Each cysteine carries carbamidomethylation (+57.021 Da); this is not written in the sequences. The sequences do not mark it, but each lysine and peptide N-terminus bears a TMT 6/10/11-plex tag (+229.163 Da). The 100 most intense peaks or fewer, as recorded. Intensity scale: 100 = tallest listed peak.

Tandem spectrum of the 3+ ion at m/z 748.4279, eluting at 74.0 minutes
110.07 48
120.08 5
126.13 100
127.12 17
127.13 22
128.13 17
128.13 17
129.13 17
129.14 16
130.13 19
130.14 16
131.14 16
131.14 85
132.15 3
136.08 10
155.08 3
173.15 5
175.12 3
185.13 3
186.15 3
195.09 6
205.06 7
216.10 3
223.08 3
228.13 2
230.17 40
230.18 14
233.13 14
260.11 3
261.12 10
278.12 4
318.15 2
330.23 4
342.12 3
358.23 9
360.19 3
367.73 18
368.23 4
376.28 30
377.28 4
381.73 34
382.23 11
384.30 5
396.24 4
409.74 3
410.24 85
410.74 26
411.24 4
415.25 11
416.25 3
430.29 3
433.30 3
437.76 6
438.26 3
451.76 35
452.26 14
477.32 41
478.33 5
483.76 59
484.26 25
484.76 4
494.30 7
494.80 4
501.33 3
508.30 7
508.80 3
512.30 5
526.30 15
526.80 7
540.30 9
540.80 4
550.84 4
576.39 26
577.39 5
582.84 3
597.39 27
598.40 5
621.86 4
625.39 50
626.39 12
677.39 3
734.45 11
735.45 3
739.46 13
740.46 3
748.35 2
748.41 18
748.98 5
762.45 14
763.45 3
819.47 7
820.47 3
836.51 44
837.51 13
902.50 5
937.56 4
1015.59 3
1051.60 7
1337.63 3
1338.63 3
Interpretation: QGPLHGM[+15.9949]LINTPYVTK
Match confidence: 0.99
Modified residues: oxidation on M7 | Molecular formula: C96[13C]8H169N23[15N]2O27S | Protein: Acetyl-CoA carboxylase 1 (ACACA, Q13085) | Position in protein: 1565-1580 | Organism: Homo sapiens | Stretches of unproven order: none
What each peak is:
mz,ion
110.07,imm. H
126.13,tag reporter
127.12,tag reporter
127.13,tag reporter
128.13,tag reporter
128.13,tag reporter
129.13,tag reporter
129.14,tag reporter
130.13,tag reporter
130.14,tag reporter
131.14,tag reporter
131.14,tag reporter
132.15,tag reporter isotope
136.08,imm. Y
155.08,internal-GP
195.09,internal-HG
205.06,internal-GM[+15.9949]
216.10,internal-NT
228.13,internal-IN
230.17,tag ion
233.13,internal-PY-CO
261.12,internal-PY
318.15,internal-GM[+15.9949]L
330.23,a1
342.12,internal-HGM[+15.9949]
358.23,b1
360.19,internal-PYV
376.28,y1
377.28,y1 isotope
381.73,b5++
382.23,b5++ isotope
410.24,b6++
410.74,b6++ isotope
411.24,b6++ 2nd isotope
415.25,b2
416.25,b2 isotope
477.32,y2
478.33,y2 isotope
483.76,b7++
484.26,b7++ isotope
484.76,b7++ 2nd isotope
512.30,b3
526.30,y7++
526.80,y7++ isotope
540.30,b8++
540.80,b8++ isotope
576.39,y3
577.39,y3 isotope
582.84,y8++
597.39,a4
598.40,a4 isotope
625.39,b4
626.39,b4 isotope
734.45,a5
735.45,a5 isotope
739.46,y4
740.46,y4 isotope
762.45,b5
763.45,b5 isotope
819.47,b6
820.47,b6 isotope
836.51,y5
837.51,y5 isotope
902.50,b7-CH4SO
937.56,y6
1015.59,b8-CH4SO
1051.60,y7

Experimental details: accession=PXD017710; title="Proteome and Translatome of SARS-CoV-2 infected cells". The sample derives from Homo sapiens. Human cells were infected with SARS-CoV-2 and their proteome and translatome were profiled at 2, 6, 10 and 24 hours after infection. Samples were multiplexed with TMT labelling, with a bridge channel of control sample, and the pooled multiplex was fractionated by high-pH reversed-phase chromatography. The protein sample was treated with trypsin for digestion. Spectra were recorded on Q Exactive HF using HCD fragmentation.